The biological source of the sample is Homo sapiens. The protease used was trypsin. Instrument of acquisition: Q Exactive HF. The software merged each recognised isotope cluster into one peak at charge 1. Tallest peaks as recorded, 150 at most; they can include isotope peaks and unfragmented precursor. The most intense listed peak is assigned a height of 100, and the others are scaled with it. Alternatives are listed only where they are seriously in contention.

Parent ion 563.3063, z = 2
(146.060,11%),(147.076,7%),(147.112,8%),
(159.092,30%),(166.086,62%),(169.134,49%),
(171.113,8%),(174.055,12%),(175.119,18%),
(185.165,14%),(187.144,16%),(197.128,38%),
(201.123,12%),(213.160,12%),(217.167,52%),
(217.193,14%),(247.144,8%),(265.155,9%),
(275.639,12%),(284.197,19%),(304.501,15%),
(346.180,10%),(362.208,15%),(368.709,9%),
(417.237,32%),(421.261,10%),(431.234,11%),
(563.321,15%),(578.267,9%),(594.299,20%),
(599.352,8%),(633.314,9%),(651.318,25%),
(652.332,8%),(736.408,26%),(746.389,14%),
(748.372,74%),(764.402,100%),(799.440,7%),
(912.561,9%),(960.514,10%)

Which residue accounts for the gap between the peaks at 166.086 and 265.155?
Subtraction gives 99.069, which matches the residue mass of valine (V) (99.068).

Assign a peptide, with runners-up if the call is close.
1. GGQTHLGLPVF | 99%

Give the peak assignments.
166.086 → y1
247.144 → y2-H2O
265.155 → y2
284.197 → int LGL
362.208 → y3
431.234 → b9++
594.299 → b6
633.314 → b7-H2O
651.318 → b7
736.408 → a8
746.389 → b8-H2O
764.402 → b8
960.514 → b10

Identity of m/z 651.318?
At m/z 651.318 the ion is b7, which denotes the first 7 residues (GGQTHLG), charge 1+.